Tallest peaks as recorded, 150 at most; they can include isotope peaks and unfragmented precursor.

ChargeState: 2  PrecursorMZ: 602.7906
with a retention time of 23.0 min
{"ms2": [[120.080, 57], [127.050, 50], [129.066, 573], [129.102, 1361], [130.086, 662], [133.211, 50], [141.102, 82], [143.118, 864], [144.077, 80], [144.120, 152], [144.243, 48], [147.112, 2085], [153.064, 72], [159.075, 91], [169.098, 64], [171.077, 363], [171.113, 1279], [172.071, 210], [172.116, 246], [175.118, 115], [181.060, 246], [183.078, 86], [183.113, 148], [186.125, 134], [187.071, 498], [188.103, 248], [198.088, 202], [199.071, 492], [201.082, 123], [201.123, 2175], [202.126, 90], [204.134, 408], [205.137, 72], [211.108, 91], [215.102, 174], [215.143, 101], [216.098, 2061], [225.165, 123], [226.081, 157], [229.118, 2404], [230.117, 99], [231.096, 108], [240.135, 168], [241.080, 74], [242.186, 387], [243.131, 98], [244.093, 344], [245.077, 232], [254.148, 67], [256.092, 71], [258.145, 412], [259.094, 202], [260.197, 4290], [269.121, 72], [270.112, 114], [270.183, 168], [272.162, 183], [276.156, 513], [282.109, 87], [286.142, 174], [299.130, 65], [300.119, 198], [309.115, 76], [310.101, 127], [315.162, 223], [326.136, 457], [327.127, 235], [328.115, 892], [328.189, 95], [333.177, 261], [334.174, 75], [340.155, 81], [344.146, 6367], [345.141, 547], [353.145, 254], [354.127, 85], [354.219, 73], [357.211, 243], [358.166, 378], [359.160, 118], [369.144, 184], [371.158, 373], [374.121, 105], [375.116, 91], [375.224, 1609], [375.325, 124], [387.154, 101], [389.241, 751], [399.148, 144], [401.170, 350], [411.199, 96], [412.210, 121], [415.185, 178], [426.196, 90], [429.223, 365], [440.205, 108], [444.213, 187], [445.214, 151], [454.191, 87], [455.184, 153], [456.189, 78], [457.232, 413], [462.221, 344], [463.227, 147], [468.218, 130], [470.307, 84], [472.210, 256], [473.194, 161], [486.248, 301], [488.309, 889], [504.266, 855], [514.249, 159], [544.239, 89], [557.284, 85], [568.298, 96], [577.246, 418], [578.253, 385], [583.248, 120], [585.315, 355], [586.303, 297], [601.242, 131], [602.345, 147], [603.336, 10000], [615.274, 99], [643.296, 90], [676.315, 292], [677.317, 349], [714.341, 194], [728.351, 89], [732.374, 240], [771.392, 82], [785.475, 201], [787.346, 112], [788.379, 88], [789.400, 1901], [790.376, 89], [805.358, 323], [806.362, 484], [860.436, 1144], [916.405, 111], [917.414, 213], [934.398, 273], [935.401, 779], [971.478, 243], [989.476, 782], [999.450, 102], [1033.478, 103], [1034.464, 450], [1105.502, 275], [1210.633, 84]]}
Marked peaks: y1 +K 147.112, y2 +E 276.156, y3 +L 389.241, y4 +D 504.266, y6 +EV 732.374, y7 +G 789.400, y8 +A 860.436, y9 +E 989.476, b2 +TN 216.098, b3 +E 345.141, b5 +AG 473.194, y1-H2O 129.102, y1-NH3 130.086, y2-H2O 258.145, y5-NH3 586.303, y7-H2O 771.392, y9-H2O 971.478, b2-H2O 198.088, b2-NH3 199.071, b3-H2O 327.127, b3-NH3 328.115, b4-NH3 399.148, b5-H2O 455.184, a2 188.103, internal EVD-H2O 326.136, internal VDL 328.189, internal EVD 344.146, internal EAGE 387.154, internal EVDL 457.232, b5-H2O iso1 456.189
Candidates, best first:
- TNEAGEVDLEK | confident
PTMs: none | Monoisotopic mass: 1203.5619 Da | Explained intensity: 35% | Bond coverage: 8 of 10 | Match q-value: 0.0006 | Order not fixed by the main ion series: T1-N2, E6-V7

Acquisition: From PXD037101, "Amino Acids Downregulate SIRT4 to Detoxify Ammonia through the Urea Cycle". Derived from Mus musculus. Recorded for this sample: material: liver; extract: carbamyl-lysine peptide immunoenrichment. Proteolytic enzyme: trypsin. Instrument: Orbitrap Fusion Lumos, HCD.